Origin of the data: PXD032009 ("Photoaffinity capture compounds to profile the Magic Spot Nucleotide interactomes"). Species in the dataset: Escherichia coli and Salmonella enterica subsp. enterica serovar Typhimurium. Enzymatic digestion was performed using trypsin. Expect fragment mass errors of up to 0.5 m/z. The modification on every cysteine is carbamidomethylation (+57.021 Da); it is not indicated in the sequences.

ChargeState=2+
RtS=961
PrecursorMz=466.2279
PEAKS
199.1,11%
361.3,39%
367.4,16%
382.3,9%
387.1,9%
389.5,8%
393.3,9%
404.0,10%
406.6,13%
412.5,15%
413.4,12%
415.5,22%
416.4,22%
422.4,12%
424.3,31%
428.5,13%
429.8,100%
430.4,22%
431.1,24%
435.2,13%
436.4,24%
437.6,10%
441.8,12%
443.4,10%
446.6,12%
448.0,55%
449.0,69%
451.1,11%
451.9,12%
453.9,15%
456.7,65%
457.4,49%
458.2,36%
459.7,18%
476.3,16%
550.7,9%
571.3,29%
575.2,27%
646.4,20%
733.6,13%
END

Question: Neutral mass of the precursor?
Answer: It comes to 930.441 Da, via (m/z − 1.00728) × 2.

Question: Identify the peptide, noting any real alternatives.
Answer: TPSAVDERG
Confidence: firm, 99%

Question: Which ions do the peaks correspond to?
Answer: 361.3: y3; 476.3: y4; 575.2: y5; 646.4: y6; 733.6: y7; 367.4: y7++; 199.1: b2; 571.3: b6; 457.4: precursor-H2O++